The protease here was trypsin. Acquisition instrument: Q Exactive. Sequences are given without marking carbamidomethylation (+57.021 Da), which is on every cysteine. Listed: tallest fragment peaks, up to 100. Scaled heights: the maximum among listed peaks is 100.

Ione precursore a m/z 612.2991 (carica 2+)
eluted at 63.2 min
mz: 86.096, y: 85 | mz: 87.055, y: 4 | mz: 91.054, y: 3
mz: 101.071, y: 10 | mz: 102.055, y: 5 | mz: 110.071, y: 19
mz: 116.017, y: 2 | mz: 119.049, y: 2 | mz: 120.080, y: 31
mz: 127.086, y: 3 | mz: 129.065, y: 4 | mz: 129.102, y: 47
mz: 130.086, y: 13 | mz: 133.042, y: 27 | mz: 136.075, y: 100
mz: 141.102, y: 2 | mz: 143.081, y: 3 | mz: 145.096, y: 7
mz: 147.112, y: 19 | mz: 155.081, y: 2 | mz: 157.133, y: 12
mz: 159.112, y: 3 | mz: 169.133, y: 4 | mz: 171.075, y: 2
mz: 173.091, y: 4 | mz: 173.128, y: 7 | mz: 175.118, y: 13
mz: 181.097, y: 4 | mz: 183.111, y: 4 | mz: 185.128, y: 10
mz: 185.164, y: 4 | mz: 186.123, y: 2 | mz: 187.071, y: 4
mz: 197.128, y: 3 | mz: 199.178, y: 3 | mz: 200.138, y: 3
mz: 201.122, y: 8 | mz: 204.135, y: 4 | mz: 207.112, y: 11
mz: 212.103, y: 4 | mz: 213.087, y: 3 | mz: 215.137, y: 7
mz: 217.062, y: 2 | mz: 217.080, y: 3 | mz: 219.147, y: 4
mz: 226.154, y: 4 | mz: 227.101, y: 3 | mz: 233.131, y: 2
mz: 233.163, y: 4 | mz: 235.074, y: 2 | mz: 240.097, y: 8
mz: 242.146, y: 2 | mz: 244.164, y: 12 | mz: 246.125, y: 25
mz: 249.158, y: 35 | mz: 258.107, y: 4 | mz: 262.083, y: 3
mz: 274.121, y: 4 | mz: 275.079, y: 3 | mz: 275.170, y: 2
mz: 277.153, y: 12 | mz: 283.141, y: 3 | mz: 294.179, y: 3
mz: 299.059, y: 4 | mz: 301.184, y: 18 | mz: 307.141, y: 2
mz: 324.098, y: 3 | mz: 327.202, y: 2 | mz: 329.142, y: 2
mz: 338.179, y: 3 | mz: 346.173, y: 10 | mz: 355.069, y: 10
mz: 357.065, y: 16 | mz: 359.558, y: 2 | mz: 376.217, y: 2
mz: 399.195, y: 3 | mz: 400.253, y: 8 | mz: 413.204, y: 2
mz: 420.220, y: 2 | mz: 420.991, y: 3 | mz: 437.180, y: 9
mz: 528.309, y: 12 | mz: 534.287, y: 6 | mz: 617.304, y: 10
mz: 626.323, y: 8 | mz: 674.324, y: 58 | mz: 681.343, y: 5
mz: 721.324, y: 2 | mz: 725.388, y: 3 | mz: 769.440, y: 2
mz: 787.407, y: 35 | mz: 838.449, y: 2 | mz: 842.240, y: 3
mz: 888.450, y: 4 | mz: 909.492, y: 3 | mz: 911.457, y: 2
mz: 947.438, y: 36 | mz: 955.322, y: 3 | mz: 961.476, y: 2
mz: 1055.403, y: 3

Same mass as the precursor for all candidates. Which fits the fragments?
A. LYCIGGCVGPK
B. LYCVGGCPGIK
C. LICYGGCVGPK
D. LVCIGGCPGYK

Which one? A, LYCIGGCVGPK. Compare the matched b and y ions: 10 for A, 5 for B, 6 for C and 1 for D.

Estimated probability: 99%
Explained peaks: 86.10 is imm L/I | 127.09 is int GP-CO | 129.10 is y1-H2O | 130.09 is y1-NH3 | 133.04 is imm C(cam) | 136.08 is imm Y | 147.11 is y1 | 155.08 is int GP | 226.15 is y2-H2O | 244.16 is y2 | 246.13 is int CI-CO | 249.16 is a2 | 274.12 is int CI | 275.08 is int GGC | 277.15 is b2 | 301.18 is y3 | 324.10 is int YC | 400.25 is y4 | 437.18 is b3 | 617.30 is y6 | 674.32 is y7 | 787.41 is y8 | 947.44 is y9